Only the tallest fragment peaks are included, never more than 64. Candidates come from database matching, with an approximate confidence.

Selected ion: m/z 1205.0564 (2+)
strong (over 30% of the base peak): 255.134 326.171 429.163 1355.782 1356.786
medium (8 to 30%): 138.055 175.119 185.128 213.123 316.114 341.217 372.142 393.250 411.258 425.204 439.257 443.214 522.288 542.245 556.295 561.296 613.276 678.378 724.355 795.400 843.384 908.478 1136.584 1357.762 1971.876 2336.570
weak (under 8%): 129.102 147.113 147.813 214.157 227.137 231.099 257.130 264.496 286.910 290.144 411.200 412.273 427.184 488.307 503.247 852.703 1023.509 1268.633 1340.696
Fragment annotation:
175.119,y1
227.137,a2
255.134,b2
290.144,y2
326.171,b3
411.258,a4
439.257,b4
522.288,b5-H2O
561.296,y5
724.355,y6
795.400,y7
908.478,y8
1023.509,y9
1136.584,y10
Rank 1: (+26)-LDAITDEENDMLDLAYGLTDR
P(correct): 0.90
Modifications: an acetaldehyde adduct on the N-terminus; Monoisotopic mass: 2408.1053 Da; Precursor error: -2.9 ppm; Explained intensity: 37%; Protein: Adrenodoxin, mitochondrial (FDX1, P10109); Precursor neutral mass: 2408.098 Da

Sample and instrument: The sample is from Homo sapiens. Sample details: run type: fraction series; material: kidney cortex biopsy, pooled; fraction: gel slice 23. For digestion, trypsin was used. What were the spectra measured on? Q Exactive HF.